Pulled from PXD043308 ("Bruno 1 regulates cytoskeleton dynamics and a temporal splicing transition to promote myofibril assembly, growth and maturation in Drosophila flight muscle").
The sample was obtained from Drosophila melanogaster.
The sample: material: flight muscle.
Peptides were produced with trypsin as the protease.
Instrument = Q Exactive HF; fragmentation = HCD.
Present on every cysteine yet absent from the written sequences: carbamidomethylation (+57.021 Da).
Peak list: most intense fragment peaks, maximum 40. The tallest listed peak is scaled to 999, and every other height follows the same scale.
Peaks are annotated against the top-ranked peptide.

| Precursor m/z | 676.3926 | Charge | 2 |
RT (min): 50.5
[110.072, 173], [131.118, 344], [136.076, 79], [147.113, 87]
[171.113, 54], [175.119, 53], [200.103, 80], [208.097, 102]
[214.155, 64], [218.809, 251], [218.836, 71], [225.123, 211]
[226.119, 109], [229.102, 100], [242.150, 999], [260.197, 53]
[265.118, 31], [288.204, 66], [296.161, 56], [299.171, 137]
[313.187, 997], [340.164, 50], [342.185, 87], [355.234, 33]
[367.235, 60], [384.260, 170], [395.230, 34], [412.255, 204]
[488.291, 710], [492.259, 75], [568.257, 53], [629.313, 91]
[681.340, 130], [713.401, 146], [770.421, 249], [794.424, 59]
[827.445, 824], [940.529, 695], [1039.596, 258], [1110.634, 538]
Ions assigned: {"147.11": "y1 +K", "260.20": "y2 +I", "488.29": "y4 +PM", "713.40": "y6 +PQ", "770.42": "y7 +G", "827.45": "y8 +G", "940.53": "y9 +I", "1039.60": "y10 +V", "1110.63": "y11 +A", "242.15": "b2 +LQ", "313.19": "b3 +A", "412.26": "b4 +V", "225.12": "b2-NH3", "296.16": "b3-NH3", "395.23": "b4-NH3", "214.16": "a2", "384.26": "a4", "171.11": "internal AV", "200.10": "internal QA", "226.12": "internal PQ", "229.10": "internal PM", "299.17": "internal QAV", "340.16": "internal GGPQ", "342.19": "internal PMI"}
Possible identities:
1. LQAVIGGPQPMIK (prob. 0.99)
Monoisotopic mass: 1350.7693 Da; Precursor mass error: +1.0 ppm; Explained intensity: 81%; Bond coverage: 9 of 12; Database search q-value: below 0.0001; Protein match: Stretchin-Mlck, isoform R (Strn-Mlck, A1ZA73); Location: 988-1000; Organism: Drosophila melanogaster; Precursor neutral mass: 1350.771 Da